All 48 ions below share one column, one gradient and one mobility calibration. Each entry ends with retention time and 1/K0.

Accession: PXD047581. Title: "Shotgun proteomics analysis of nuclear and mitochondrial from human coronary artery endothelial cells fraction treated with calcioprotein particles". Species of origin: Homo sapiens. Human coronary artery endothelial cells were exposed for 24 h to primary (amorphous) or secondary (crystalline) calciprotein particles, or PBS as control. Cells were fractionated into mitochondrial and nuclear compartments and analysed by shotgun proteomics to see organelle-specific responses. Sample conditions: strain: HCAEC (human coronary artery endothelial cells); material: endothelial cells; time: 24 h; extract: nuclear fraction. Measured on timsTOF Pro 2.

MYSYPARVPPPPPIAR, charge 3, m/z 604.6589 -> 1/K0 0.888, RT 27.3 min
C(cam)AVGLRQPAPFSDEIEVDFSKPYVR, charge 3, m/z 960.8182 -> 1/K0 1.131, RT 39.2 min
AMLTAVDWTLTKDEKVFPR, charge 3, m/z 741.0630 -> 1/K0 1.018, RT 39.0 min
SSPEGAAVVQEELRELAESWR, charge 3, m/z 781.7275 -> 1/K0 0.992, RT 48.8 min
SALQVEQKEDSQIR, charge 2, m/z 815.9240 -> 1/K0 1.103, RT 12.2 min
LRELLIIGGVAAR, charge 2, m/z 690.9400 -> 1/K0 1.013, RT 32.5 min
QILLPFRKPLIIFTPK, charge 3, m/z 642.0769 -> 1/K0 0.902, RT 43.0 min
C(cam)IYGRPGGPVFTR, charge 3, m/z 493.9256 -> 1/K0 0.829, RT 18.5 min
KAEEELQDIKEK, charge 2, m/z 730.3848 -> 1/K0 1.011, RT 8.9 min
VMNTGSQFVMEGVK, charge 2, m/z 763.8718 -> 1/K0 1.004, RT 26.1 min
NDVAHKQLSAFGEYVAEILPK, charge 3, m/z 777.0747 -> 1/K0 1.042, RT 44.8 min
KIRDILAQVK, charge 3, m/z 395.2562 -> 1/K0 0.751, RT 16.2 min
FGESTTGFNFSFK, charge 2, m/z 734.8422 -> 1/K0 0.993, RT 37.7 min
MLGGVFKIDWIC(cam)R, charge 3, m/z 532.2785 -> 1/K0 0.742, RT 43.3 min
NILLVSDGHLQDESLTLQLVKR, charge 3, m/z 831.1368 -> 1/K0 1.084, RT 40.9 min
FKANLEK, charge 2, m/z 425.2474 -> 1/K0 0.790, RT 8.1 min
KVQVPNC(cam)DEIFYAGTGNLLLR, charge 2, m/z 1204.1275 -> 1/K0 1.281, RT 42.2 min
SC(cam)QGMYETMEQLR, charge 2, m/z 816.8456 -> 1/K0 1.043, RT 26.0 min
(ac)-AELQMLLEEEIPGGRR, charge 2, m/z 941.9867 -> 1/K0 1.161, RT 50.6 min
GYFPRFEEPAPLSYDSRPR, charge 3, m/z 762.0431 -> 1/K0 1.024, RT 31.5 min
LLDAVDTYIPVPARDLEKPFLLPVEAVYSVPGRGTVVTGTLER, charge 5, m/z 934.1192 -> 1/K0 1.164, RT 51.2 min
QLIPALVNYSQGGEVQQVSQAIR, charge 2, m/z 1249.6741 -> 1/K0 1.300, RT 43.4 min
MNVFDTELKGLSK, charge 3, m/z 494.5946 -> 1/K0 0.781, RT 31.1 min
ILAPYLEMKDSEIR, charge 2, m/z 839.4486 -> 1/K0 1.097, RT 31.3 min
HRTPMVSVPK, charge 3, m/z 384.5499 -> 1/K0 0.681, RT 9.1 min
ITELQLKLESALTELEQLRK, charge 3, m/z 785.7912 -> 1/K0 1.046, RT 48.5 min
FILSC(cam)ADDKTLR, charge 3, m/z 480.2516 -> 1/K0 0.816, RT 22.0 min
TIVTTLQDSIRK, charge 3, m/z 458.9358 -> 1/K0 0.771, RT 24.3 min
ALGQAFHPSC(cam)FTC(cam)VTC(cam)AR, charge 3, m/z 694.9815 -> 1/K0 0.952, RT 27.1 min
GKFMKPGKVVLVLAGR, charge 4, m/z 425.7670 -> 1/K0 0.799, RT 21.0 min
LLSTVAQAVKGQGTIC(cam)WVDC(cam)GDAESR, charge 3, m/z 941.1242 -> 1/K0 1.023, RT 36.0 min
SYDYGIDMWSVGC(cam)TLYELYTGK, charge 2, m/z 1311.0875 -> 1/K0 1.327, RT 53.3 min
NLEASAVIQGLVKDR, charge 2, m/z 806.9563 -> 1/K0 1.141, RT 35.1 min
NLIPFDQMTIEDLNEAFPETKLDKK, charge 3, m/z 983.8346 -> 1/K0 1.052, RT 47.8 min
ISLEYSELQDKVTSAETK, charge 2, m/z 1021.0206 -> 1/K0 1.178, RT 28.9 min
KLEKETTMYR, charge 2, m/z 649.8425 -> 1/K0 0.951, RT 7.6 min
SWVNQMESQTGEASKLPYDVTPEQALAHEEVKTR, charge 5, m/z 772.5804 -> 1/K0 1.004, RT 36.6 min
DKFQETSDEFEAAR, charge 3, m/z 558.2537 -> 1/K0 0.814, RT 17.4 min
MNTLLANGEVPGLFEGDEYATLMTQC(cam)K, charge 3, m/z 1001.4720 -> 1/K0 1.177, RT 49.9 min
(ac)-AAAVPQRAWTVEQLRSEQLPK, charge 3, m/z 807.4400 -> 1/K0 1.027, RT 33.7 min
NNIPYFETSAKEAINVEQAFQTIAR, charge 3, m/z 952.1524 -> 1/K0 1.010, RT 48.3 min
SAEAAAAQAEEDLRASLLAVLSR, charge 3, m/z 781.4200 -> 1/K0 1.040, RT 51.4 min
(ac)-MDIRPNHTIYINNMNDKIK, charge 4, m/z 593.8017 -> 1/K0 0.892, RT 28.1 min
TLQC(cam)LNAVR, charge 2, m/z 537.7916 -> 1/K0 0.867, RT 15.8 min
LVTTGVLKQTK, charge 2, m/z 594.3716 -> 1/K0 0.963, RT 12.5 min
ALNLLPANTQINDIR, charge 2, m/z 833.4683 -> 1/K0 1.087, RT 37.8 min
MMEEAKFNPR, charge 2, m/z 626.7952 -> 1/K0 0.951, RT 12.6 min
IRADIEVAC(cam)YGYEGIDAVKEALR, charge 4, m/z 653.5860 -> 1/K0 0.904, RT 43.2 min